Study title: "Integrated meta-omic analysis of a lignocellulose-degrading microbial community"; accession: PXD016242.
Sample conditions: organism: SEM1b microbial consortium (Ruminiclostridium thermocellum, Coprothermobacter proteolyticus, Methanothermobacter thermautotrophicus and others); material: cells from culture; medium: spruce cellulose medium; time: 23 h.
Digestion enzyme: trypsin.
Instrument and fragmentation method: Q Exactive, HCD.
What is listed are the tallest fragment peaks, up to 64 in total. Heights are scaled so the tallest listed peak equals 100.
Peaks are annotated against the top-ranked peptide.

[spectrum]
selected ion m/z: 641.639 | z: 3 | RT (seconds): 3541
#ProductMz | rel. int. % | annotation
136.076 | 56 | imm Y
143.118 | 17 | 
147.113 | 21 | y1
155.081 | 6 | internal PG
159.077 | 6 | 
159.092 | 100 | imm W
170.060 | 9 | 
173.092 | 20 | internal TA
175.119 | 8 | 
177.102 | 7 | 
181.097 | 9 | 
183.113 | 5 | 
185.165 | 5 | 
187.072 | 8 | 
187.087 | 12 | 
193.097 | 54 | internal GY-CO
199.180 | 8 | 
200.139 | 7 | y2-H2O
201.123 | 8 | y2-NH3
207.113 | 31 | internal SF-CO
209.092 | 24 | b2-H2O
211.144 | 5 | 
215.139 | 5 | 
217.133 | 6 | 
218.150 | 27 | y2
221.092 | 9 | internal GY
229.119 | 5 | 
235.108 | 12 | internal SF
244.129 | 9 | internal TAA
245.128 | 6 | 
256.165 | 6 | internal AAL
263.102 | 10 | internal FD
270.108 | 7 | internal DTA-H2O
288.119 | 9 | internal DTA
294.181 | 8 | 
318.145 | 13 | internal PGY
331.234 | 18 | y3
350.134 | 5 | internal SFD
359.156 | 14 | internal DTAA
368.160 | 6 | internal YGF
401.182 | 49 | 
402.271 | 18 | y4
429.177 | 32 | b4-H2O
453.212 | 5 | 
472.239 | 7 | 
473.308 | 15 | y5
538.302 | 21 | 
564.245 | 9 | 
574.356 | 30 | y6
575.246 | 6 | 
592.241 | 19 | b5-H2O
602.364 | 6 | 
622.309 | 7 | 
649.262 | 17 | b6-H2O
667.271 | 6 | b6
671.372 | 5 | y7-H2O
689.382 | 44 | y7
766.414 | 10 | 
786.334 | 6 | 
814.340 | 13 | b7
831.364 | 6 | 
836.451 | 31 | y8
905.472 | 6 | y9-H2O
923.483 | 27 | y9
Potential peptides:
1. EPGYYGFWSFDTAALAK (near certain, 99%)
Chemical formula: C93H123N19O26
Calculated mass: 1921.8887 Da
Share of listed intensity explained: 74%
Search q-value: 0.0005